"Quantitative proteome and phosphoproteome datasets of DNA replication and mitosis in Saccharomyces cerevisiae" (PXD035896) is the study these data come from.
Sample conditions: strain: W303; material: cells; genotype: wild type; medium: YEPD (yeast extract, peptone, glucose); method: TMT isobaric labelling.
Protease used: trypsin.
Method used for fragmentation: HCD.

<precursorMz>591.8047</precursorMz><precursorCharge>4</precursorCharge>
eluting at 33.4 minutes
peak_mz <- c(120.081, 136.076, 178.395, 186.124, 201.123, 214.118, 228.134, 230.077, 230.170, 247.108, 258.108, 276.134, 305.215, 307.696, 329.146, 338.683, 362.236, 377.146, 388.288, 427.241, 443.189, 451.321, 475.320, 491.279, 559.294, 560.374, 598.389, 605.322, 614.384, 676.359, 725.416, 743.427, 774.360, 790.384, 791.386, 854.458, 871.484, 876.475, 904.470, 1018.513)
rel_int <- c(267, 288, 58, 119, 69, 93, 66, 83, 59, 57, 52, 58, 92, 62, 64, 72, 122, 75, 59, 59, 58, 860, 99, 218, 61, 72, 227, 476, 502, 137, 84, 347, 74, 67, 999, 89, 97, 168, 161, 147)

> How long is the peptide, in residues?
15 residues long.

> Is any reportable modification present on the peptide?
Yes, it is modified: a TMTpro tag on the N-terminus and a TMTpro tag on K15.

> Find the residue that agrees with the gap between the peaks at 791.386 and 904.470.
Spacing 113.084 -> leucine or isoleucine (L/I), residue mass 113.084.

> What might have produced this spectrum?
1. [TMTpro]-GENADINVNDFQEYK[TMTpro] [99%]

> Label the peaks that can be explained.
F immonium (120.08) | Y immonium (136.08) | internal-NV-CO (186.12) | internal-NV (214.12) | internal-IN (228.13) | internal-ND (230.08) | internal-QE (258.11) | internal-FQ (276.13) | tag ion (305.22) | y2 2+ (307.70) | internal-VND (329.15) | b1 (362.24) | internal-NDF (377.15) | y4-H2O 2+ (427.24) | internal-NVND (443.19) | y1 (451.32) | b2 (491.28) | b3 (605.32) | y2 (614.38) | b4 (676.36) | y3-H2O (725.42) | y3 (743.43) | b5-NH3 (774.36) | b5 (791.39) | y4-NH3 (854.46) | y4 (871.48) | a6 (876.48) | b6 (904.47) | b7 (1018.51)

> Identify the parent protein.
tRNA(Thr) (cytosine(32)-N(3))-methyltransferase (ABP140, Q08641), residues 103 to 117.